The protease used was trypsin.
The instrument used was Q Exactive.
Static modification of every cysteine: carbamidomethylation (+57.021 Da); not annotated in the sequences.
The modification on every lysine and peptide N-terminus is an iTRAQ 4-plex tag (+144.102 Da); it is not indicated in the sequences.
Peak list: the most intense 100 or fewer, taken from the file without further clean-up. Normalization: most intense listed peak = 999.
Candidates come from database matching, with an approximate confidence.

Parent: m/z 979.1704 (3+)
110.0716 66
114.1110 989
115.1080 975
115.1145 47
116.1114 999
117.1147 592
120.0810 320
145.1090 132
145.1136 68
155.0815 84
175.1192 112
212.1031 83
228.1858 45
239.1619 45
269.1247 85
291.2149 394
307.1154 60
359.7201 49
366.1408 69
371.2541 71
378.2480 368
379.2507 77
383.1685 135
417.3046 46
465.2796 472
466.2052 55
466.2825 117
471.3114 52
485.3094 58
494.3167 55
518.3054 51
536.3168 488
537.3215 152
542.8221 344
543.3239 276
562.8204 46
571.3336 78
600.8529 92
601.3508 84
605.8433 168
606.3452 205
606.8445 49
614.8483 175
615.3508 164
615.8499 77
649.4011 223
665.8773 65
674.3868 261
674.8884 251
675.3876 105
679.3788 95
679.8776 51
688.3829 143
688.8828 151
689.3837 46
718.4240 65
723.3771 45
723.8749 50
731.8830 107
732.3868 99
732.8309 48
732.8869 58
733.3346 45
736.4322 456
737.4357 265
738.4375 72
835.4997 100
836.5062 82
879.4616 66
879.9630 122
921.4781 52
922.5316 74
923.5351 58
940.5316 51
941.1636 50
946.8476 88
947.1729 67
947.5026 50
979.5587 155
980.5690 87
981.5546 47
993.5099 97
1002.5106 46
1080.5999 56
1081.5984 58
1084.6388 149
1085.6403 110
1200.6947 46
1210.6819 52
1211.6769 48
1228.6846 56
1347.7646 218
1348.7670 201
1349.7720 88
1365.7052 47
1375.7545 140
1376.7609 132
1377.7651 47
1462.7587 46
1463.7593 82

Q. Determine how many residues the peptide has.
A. 25 residues long.

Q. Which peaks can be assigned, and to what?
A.
114.1110	tag reporter
115.1080	tag reporter
115.1145	tag reporter
116.1114	tag reporter
117.1147	tag reporter
120.0810	Imm-F
145.1090	intact tag
155.0815	int. PG
212.1031	int. PGG
269.1247	int. PGGG
291.2149	y(1)
371.2541	b(4)-H3PO4 2+
378.2480	y(2)
379.2507	y(2) iso1
383.1685	int. PGGGN
417.3046	b(1)
465.2796	y(3)
466.2825	y(3) iso1
485.3094	b(6)-H3PO4 2+
518.3054	y(4)-H2O
536.3168	y(4)
537.3215	y(4) iso1
542.8221	b(7)-H3PO4 2+
543.3239	b(7)-H3PO4 2+ iso1
571.3336	b(8)-H3PO4 2+
614.8483	b(9)-H3PO4 2+
615.3508	b(9)-H3PO4 2+ iso1
615.8499	b(9)-H3PO4 2+ iso2
649.4011	y(5)
688.3829	b(10)-H3PO4 2+
688.8828	b(10)-H3PO4 2+ iso1
689.3837	b(10)-H3PO4 2+ iso2
718.4240	y(6)-H2O
723.3771	y(15)-NH3 2+
723.8749	y(15)-NH3 2+ iso1
731.8830	y(15) 2+
732.3868	y(15) 2+ iso1
732.8869	y(15) 2+ iso2
736.4322	y(6)
737.4357	y(6) iso1
738.4375	y(6) iso2
835.4997	y(7)
836.5062	y(7) iso1
879.4616	b(15)-H3PO4 2+
879.9630	b(15)-H3PO4 2+ iso1
922.5316	y(8)
923.5351	y(8) iso1
1080.5999	y(10)
1081.5984	y(10) iso1
1084.6388	b(7)-H3PO4
1085.6403	b(7)-H3PO4 iso1
1228.6846	b(9)-H3PO4
1365.7052	y(14)
1375.7545	b(10)-H3PO4
1376.7609	b(10)-H3PO4 iso1
1377.7651	b(10)-H3PO4 iso2
1462.7587	y(15)

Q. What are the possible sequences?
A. KVS[Phospho]RVEDGSFPGGGNTGSVSLASSK - 0.99

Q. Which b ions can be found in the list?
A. b1.

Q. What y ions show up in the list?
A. y1, y2, y3, y4, y5, y6, y7, y8, y10, y14 and y15.

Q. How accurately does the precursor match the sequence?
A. The computed m/z is 979.1677; the error is therefore +2.7 ppm.

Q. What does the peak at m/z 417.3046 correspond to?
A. The ion observed at m/z 417.3046 is b(1). It represents the first residue (K), charge 1+.